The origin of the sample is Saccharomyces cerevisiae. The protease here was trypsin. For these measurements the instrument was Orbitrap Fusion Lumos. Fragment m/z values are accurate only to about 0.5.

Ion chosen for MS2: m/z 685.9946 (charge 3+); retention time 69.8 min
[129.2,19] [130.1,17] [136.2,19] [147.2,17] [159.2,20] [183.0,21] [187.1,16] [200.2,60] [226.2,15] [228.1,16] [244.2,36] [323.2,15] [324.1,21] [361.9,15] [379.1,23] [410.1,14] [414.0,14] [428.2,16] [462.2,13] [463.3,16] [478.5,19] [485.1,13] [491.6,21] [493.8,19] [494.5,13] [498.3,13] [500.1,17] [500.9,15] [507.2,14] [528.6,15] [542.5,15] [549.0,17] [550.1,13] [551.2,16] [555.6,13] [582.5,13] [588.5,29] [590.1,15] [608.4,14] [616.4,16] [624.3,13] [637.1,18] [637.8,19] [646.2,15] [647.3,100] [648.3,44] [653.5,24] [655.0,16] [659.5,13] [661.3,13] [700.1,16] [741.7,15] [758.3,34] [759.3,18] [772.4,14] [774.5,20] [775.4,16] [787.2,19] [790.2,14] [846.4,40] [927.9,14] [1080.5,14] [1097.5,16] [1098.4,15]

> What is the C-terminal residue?
Lysine (K).

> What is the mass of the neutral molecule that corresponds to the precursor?
Evaluating 3 × (m/z − 1.00728) gives 2054.962 Da.

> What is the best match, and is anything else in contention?
NLNEHPS(ph)PQIAQPSTSQK (0.99)

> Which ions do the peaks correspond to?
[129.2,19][unknown] [130.1,17][unknown] [136.2,19][unknown] [147.2,17][y1] [159.2,20][unknown] [183.0,21][unknown] [187.1,16][unknown] [200.2,60][a2] [226.2,15][unknown] [228.1,16][b2] [244.2,36][unknown] [323.2,15][unknown] [324.1,21][b3-18 or y6(2+)] [361.9,15][unknown] [379.1,23][unknown] [410.1,14][unknown] [414.0,14][unknown] [428.2,16][unknown] [462.2,13][unknown] [463.3,16][y4] [478.5,19][unknown] [485.1,13][b8(2+)] [491.6,21][unknown] [493.8,19][unknown] [494.5,13][unknown] [498.3,13][unknown] [500.1,17][unknown] [500.9,15][unknown] [507.2,14][unknown] [528.6,15][unknown] [542.5,15][unknown] [549.0,17][unknown] [550.1,13][unknown] [551.2,16][unknown] [555.6,13][unknown] [582.5,13][unknown] [588.5,29][unknown] [590.1,15][unknown] [608.4,14][b5] [616.4,16][unknown] [624.3,13][unknown] [637.1,18][unknown] [637.8,19][unknown] [646.2,15][unknown] [647.3,100][y6] [648.3,44][y6+i] [653.5,24][precursor-98(3+)] [655.0,16][unknown] [659.5,13][unknown] [661.3,13][unknown] [700.1,16][unknown] [741.7,15][unknown] [758.3,34][y7-17] [759.3,18][y7-17+i] [772.4,14][unknown] [774.5,20][unknown] [775.4,16][unknown] [787.2,19][unknown] [790.2,14][unknown] [846.4,40][y8] [927.9,14][unknown] [1080.5,14][unknown] [1097.5,16][b9] [1098.4,15][unknown]

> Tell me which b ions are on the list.
b2, b5, b8 and b9.

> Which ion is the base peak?
m/z 647.3 is identified as y6, representing the last 6 residues (PSTSQK), charge 1+.

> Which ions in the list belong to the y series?
y1, y4, y6 and y8.